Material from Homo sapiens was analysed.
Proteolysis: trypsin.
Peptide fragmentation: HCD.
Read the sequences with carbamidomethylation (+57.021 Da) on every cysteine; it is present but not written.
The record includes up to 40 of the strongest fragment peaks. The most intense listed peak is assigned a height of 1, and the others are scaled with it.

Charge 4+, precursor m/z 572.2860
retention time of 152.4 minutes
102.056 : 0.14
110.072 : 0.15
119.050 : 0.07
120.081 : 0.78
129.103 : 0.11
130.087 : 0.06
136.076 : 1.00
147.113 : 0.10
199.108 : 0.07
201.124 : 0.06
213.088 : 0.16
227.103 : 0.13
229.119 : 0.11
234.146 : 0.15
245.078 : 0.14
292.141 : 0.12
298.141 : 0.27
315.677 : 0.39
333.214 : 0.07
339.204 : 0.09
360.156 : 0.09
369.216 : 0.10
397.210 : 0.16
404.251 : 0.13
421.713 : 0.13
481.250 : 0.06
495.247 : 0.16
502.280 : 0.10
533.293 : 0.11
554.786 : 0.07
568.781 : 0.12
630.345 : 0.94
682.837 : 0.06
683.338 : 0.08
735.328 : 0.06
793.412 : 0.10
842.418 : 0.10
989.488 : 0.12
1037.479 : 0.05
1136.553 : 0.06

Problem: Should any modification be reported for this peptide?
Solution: No, nothing to report.

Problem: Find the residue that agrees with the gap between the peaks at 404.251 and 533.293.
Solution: The step is 129.042; glutamate (E) has residue mass 129.043 and matches it.

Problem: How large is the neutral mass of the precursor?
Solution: First m/z − 1.00728, then × 4: 2285.115 Da.

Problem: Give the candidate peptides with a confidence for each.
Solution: PGHPLQPDFFLDEYPEAVSK
Match confidence: firm

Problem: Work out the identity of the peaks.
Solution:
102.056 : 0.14 immonium E
110.072 : 0.15 immonium H
119.050 : 0.07 ?
120.081 : 0.78 immonium F
129.103 : 0.11 y1-H2O
130.087 : 0.06 y1-NH3
136.076 : 1.00 immonium Y
147.113 : 0.10 y1
199.108 : 0.07 internal PE-CO
201.124 : 0.06 internal LD-CO
213.088 : 0.16 internal PD
227.103 : 0.13 internal PE
229.119 : 0.11 internal LD
234.146 : 0.15 y2
245.078 : 0.14 internal DE
292.141 : 0.12 b3
298.141 : 0.27 internal PEA
315.677 : 0.39 ?
333.214 : 0.07 y3
339.204 : 0.09 internal PLQ
360.156 : 0.09 internal PDF
369.216 : 0.10 ?
397.210 : 0.16 y7++
404.251 : 0.13 y4
421.713 : 0.13 b8++
481.250 : 0.06 ?
495.247 : 0.16 b9++
502.280 : 0.10 b5
533.293 : 0.11 y5
554.786 : 0.07 ?
568.781 : 0.12 b10++
630.345 : 0.94 ?
682.837 : 0.06 b12++
683.338 : 0.08 b12++ 13C
735.328 : 0.06 ?
793.412 : 0.10 y7
842.418 : 0.10 b8
989.488 : 0.12 b9
1037.479 : 0.05 y9
1136.553 : 0.06 b10

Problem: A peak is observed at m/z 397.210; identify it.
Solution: m/z 397.210 is assigned as y7++, that is, the last 7 residues (YPEAVSK), charge 2+.

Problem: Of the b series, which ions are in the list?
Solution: b3, b5, b8, b9, b10 and b12.

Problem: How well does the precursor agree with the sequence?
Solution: Error in ppm: +6.3 (calculated m/z 572.2824).

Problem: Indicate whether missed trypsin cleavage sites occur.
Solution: No missed sites.